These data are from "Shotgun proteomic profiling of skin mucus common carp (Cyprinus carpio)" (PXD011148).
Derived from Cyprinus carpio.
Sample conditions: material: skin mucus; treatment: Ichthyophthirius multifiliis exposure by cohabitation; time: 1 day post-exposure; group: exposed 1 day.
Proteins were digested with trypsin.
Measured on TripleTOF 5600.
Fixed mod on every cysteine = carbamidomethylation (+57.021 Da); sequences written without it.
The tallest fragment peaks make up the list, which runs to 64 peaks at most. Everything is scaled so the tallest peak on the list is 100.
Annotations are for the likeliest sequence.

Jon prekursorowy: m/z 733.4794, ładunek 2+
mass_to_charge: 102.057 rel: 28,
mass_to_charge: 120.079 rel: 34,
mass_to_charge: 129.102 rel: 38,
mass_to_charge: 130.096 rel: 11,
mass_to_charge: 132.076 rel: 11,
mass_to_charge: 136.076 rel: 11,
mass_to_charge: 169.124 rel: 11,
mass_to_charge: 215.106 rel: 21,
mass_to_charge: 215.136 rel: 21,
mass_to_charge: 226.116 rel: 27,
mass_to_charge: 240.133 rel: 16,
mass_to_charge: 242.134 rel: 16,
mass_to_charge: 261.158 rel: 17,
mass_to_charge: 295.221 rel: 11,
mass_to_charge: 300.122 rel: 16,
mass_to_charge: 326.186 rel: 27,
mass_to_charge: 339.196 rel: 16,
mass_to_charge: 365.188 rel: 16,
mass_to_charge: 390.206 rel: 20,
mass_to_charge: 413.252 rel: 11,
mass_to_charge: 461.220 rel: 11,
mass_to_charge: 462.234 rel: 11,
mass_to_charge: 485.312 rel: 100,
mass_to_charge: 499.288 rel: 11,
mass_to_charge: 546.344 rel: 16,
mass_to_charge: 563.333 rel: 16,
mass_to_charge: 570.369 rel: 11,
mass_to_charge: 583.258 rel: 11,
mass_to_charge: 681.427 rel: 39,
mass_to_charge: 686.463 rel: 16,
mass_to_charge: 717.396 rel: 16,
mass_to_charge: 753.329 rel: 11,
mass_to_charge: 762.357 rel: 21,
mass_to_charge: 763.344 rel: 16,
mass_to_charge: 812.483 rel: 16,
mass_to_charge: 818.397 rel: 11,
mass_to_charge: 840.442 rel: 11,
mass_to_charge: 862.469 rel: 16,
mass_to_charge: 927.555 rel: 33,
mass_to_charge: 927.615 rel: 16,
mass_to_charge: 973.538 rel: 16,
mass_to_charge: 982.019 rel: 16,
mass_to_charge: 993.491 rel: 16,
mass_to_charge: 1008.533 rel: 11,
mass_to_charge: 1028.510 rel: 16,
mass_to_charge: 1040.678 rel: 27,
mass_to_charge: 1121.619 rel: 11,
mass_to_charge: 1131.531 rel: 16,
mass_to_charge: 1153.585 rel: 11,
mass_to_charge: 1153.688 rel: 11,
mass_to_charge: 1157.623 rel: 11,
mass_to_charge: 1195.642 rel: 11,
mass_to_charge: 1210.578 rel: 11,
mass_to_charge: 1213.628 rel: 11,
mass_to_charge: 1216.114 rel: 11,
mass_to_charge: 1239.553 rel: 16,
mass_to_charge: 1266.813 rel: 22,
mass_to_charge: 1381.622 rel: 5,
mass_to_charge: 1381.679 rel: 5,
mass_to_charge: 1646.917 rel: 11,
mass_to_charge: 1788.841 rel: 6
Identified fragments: 485.312 is y4, 681.427 is y6, 927.555 is y8, 1266.813 is y11, 686.463 is b6, 129.102 is y1-H2O, 120.079 is imm(F)
Proposed peptide: KAIIIFVPVPQLK
Confidence: 0.90
PTMs: none
Calculated mass: 1464.9432 Da
Precursor error: +0.7 ppm
Cleavages seen: 5 of 12
Order not fixed by the main ion series: K1-A2, P8-V9, P10-K13